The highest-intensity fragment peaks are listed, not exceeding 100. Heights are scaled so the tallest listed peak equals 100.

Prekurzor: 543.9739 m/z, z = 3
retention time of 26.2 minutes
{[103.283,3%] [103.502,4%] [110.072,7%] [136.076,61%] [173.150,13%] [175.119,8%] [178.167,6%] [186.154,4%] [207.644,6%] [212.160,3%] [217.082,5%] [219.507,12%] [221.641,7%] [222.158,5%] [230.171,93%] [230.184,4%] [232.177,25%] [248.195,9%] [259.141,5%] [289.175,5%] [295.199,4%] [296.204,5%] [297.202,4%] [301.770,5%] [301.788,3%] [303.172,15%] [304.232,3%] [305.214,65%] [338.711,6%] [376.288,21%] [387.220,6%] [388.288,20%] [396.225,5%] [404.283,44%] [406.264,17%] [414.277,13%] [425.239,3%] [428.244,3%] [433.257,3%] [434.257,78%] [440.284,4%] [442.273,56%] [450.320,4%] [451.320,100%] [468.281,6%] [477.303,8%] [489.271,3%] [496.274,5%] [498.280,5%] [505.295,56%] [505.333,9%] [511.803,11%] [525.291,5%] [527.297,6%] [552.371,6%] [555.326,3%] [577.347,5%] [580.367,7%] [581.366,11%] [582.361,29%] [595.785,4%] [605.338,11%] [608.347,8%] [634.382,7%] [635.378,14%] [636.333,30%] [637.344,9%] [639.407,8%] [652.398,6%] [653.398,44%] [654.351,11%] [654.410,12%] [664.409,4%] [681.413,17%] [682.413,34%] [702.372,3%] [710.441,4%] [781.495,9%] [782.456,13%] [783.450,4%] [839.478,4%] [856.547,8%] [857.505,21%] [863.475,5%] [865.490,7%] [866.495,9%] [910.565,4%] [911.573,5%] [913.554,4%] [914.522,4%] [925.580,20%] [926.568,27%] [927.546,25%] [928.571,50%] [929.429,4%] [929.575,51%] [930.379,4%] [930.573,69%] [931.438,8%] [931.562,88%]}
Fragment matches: 451.320 is y1, 552.371 is y2, 639.407 is y3, 710.441 is y4, 839.478 is y5, 442.273 is b1, 221.641 is b1 2+, 605.338 is b2, 303.172 is b2 2+, 396.225 is b4 2+, 387.220 is b4-H2O 2+, 414.277 is a1, 577.347 is a2, 110.072 is Imm-H, 136.076 is Imm-Y, 305.214 is intact tag
Candidate sequences:
- [TMTpro]-HYVSEASTK[TMTpro]	near certain
Elemental formula: C60[13C]14H118N14[15N]4O22
Mass error: -1.3 ppm
Matched intensity: 23%
Neutral mass: 1628.900 Da

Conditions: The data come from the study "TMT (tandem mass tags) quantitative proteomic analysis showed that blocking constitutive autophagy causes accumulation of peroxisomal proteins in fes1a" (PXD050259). Sample species: Arabidopsis thaliana. Sample details: material: seedlings; medium: MS solid medium. The proteins underwent trypsin digestion. For these measurements the instrument was Q Exactive HF and fragmentation was done by HCD.